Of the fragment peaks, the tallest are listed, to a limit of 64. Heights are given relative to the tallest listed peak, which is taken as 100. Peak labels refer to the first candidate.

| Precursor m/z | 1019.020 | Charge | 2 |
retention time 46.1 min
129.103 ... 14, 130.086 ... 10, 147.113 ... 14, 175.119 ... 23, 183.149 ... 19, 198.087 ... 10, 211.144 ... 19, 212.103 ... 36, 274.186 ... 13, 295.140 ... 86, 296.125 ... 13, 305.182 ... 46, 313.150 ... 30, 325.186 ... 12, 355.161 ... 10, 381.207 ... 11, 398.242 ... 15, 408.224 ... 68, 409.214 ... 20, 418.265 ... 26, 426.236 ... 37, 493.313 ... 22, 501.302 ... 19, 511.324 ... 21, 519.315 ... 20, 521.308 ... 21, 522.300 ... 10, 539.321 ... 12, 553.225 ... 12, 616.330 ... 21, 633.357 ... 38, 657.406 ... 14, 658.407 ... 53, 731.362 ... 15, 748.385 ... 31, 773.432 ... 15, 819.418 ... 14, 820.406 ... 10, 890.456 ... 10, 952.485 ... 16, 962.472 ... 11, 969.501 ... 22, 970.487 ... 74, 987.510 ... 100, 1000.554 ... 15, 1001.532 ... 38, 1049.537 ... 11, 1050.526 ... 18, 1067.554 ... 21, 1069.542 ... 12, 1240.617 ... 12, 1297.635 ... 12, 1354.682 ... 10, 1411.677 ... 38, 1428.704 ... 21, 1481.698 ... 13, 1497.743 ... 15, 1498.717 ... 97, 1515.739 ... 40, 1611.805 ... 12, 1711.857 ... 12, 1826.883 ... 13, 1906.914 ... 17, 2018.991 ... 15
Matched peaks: y1-H2O = 129.103 | y1-NH3 = 130.086 | y1 = 147.113 | a2 = 183.149 | b2 = 211.144 | internal PN = 212.103 | internal PNT-H2O = 295.140 | y3 = 305.182 | internal PNT = 313.150 | b3 = 325.186 | internal PAAD = 355.161 | a4 = 398.242 | b4-H2O = 408.224 | b4-NH3 = 409.214 | y4 = 418.265 | b4 = 426.236 | y5-H2O = 501.302 | a5 = 511.324 | y5 = 519.315 | b5-H2O = 521.308 | b5-NH3 = 522.300 | b5 = 539.321 | y6-NH3 = 616.330 | y6 = 633.357 | y7-NH3 = 731.362 | y7 = 748.385 | y8 = 819.418 | y9 = 890.456 | y21^2 = 962.472 | y10-H2O = 969.501 | y10-NH3 = 970.487 | y10 = 987.510 | b12 = 1050.526 | y11-NH3 = 1069.542 | y13 = 1240.617 | y14 = 1297.635 | y16 = 1411.677 | y17-NH3 = 1481.698 | y17 = 1498.717 | y18 = 1611.805 | y20 = 1826.883 | y21-NH3 = 1906.914
Peptide matches:
1. LPNTLSGGGGN[Ammonia-loss]VPAADNTLGTK | unlikely

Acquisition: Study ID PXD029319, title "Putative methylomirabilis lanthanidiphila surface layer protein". The sample material stems from Candidatus Methylomirabilis lanthanidiphila. Digestion was done with trypsin. Instrument: Q Exactive.